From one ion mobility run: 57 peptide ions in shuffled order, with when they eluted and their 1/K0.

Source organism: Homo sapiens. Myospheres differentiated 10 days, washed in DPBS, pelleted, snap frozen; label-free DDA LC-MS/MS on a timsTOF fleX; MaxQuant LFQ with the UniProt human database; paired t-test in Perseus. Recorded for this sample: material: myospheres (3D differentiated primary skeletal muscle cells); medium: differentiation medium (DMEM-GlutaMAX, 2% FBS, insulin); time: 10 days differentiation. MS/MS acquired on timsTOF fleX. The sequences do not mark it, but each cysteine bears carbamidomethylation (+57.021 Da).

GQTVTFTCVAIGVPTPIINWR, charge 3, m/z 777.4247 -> 1/K0 0.998, RT 41.4 min
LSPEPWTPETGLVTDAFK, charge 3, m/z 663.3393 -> 1/K0 0.893, RT 37.1 min
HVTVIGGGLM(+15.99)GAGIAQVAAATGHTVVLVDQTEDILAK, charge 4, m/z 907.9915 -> 1/K0 1.125, RT 40.1 min
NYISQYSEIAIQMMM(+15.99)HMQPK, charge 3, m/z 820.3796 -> 1/K0 1.036, RT 40.7 min
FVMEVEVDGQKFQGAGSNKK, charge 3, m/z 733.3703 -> 1/K0 0.944, RT 23.0 min
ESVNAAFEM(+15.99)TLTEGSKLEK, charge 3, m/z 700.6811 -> 1/K0 0.925, RT 30.9 min
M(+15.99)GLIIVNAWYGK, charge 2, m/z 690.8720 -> 1/K0 0.962, RT 34.9 min
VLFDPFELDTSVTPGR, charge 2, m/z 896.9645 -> 1/K0 1.100, RT 40.5 min
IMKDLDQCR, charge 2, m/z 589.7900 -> 1/K0 0.866, RT 9.9 min
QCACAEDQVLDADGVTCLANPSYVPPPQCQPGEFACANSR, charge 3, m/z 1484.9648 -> 1/K0 1.206, RT 33.3 min
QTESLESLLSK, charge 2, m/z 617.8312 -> 1/K0 0.901, RT 30.3 min
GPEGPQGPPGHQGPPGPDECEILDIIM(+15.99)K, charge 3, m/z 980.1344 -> 1/K0 0.988, RT 33.6 min
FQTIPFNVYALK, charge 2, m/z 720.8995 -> 1/K0 0.979, RT 36.6 min
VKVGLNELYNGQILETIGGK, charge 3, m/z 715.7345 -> 1/K0 0.875, RT 34.5 min
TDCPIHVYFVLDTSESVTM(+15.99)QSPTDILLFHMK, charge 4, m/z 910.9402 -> 1/K0 1.061, RT 41.0 min
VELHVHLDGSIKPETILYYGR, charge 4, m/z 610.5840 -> 1/K0 0.908, RT 31.2 min
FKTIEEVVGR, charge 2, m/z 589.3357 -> 1/K0 0.880, RT 21.3 min
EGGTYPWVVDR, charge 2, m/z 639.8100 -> 1/K0 0.906, RT 27.2 min
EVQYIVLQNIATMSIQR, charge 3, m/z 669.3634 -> 1/K0 0.898, RT 39.7 min
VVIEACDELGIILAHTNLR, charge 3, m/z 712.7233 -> 1/K0 0.964, RT 39.5 min
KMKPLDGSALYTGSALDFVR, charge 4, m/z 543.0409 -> 1/K0 0.869, RT 31.1 min
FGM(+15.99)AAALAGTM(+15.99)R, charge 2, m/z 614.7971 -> 1/K0 0.889, RT 16.6 min
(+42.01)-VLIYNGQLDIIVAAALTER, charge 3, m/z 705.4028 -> 1/K0 0.947, RT 37.4 min
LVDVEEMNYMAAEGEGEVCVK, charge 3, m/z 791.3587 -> 1/K0 1.007, RT 33.1 min
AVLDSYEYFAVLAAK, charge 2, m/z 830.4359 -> 1/K0 1.124, RT 39.2 min
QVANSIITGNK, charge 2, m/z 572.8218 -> 1/K0 0.854, RT 18.2 min
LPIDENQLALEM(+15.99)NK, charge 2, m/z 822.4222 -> 1/K0 1.027, RT 25.8 min
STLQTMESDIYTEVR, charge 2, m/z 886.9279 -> 1/K0 1.098, RT 33.2 min
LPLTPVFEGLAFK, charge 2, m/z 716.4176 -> 1/K0 1.000, RT 41.0 min
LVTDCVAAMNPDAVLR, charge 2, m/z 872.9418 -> 1/K0 1.063, RT 32.2 min
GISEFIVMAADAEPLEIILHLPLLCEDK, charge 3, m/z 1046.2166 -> 1/K0 1.071, RT 42.1 min
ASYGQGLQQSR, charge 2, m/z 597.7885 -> 1/K0 0.861, RT 10.2 min
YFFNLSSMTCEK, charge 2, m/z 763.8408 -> 1/K0 1.018, RT 34.2 min
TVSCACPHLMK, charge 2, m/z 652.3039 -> 1/K0 0.936, RT 11.9 min
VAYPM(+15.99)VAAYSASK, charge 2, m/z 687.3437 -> 1/K0 0.923, RT 20.6 min
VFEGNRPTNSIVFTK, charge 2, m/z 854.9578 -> 1/K0 1.072, RT 20.9 min
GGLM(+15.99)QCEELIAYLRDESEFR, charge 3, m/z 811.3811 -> 1/K0 1.020, RT 37.1 min
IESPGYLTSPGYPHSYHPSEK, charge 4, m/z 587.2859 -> 1/K0 0.857, RT 19.3 min
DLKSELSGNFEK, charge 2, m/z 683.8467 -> 1/K0 0.934, RT 24.8 min
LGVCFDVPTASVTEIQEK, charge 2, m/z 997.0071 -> 1/K0 1.142, RT 33.6 min
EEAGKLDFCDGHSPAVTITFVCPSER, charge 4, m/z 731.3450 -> 1/K0 0.967, RT 30.8 min
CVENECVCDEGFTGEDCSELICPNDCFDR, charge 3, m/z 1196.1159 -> 1/K0 1.069, RT 31.5 min
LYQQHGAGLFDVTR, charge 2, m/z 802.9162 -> 1/K0 1.045, RT 23.3 min
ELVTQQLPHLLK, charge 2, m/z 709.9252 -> 1/K0 1.008, RT 28.7 min
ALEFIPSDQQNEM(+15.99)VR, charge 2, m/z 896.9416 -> 1/K0 1.076, RT 26.4 min
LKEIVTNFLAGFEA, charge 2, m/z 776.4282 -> 1/K0 0.999, RT 40.4 min
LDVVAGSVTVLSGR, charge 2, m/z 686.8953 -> 1/K0 1.038, RT 31.0 min
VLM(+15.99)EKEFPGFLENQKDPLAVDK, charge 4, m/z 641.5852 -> 1/K0 0.891, RT 30.0 min
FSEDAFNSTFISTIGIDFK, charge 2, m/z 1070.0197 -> 1/K0 1.214, RT 41.9 min
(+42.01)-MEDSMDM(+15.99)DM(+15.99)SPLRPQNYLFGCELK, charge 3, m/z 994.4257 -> 1/K0 1.011, RT 37.7 min
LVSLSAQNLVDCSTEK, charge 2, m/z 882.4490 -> 1/K0 1.060, RT 28.2 min
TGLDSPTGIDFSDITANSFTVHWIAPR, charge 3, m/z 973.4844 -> 1/K0 1.102, RT 41.0 min
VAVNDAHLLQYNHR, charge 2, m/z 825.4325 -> 1/K0 1.073, RT 17.4 min
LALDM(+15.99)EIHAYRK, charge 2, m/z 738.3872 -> 1/K0 0.996, RT 18.4 min
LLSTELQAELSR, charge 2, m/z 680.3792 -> 1/K0 0.949, RT 30.0 min
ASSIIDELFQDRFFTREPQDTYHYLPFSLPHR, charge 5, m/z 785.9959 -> 1/K0 0.951, RT 40.3 min
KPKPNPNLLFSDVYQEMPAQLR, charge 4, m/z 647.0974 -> 1/K0 0.861, RT 33.9 min